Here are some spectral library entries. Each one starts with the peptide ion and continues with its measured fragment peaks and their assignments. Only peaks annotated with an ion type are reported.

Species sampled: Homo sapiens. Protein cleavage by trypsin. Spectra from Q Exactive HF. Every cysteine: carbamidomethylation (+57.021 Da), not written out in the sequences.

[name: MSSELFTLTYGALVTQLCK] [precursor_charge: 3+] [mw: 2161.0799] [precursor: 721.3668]
#m/e	Intensity	ion
147.11	34.1	y1
173.13	8.2	internal VT-28
185.13	8.7	internal AL
185.16	27.3	internal LV-28
187.14	11.6	internal TL-28
191.08	8.9	a2
197.13	10.1	internal TL-18
201.12	14.0	internal VT
213.16	19.1	internal LV
215.14	37.5	internal TL
217.08	24.7	internal SE
219.08	10.8	b2
221.09	25.0	internal YG
230.11	23.8	internal TQ
242.15	36.1	internal QL
243.13	8.7	internal EL
249.12	7.5	internal FT
274.12	10.3	internal LC
307.14	66.3	y2
330.17	8.2	internal SEL
343.20	9.0	internal TQL
417.20	7.8	internal SSEL
420.23	53.6	y3
531.26	9.4	y4-17
548.28	34.6	y4
649.34	100.0	y5
748.40	72.9	y6
778.34	8.6	b7-18
861.49	49.2	y7
891.42	8.5	b8-18
932.52	12.9	y8
989.55	57.4	y9
992.47	11.7	b9-18
1253.64	8.1	y11
1254.65	11.3	y11 13C
Posterior probability: 99%

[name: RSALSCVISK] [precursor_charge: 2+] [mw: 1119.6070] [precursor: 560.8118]
#m/e	Intensity	ion
147.11	95.0	y1
216.13	24.5	y2-18
234.14	98.1	y2
347.23	21.0	y3
428.26	6.4	b4
515.29	21.2	b5
675.32	77.6	b6
746.40	62.3	a7
774.39	100.0	b7
859.48	56.6	a8
887.47	42.4	b8
974.50	11.2	b9
Posterior probability: 99%

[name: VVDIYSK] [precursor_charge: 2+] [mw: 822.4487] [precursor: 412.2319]
#m/e	Intensity	ion
147.11	44.8	y1
171.15	100.0	a2
187.11	2.3	internal VD-28
199.14	16.7	b2
201.12	32.4	internal DI-28
215.10	4.8	internal VD
216.13	15.5	y2-18
223.11	3.5	internal YS-28
229.12	25.5	internal DI
234.14	67.4	y2
251.10	11.1	internal YS
314.17	3.8	b3
328.19	8.6	internal VDI
379.20	3.6	y3-18
392.18	12.0	internal DIY
397.21	60.0	y3
479.21	2.4	internal DIYS
510.29	16.1	y4
608.29	8.0	y5-17
625.32	58.8	y5
724.39	32.4	y6
Posterior probability: 99%

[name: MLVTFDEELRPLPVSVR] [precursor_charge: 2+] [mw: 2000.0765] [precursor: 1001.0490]
#m/e	Intensity	ion
158.09	7.4	y1-17
173.13	13.8	internal VT-28
175.12	100.0	y1
183.15	5.3	internal PL-28
201.12	19.2	internal VT
211.14	11.2	internal PL
213.16	4.6	internal LV
217.14	63.7	a2
245.13	77.9	b2
257.16	4.7	y2-17
274.19	6.0	y2
344.20	27.5	b3
361.22	5.6	y3
445.25	7.5	b4
518.83	29.0	y9^2
540.32	5.0	y5-17
557.34	26.2	y5
583.36	17.4	y10^2
647.88	83.7	y11^2
767.48	83.0	y7
906.55	21.1	y8-17
965.42	5.0	b8
992.04	19.5	p-18^2
1019.63	15.5	y9-17
1036.67	5.5	y9
1148.68	7.5	y10-17
1217.60	6.4	b10-17
1277.72	11.0	y11-17
1392.75	23.1	y12-17
1444.74	20.6	b12
1539.81	15.9	y13-17
1640.86	43.4	b14
1798.97	31.7	a16
1826.97	16.6	b16
Posterior probability: 99%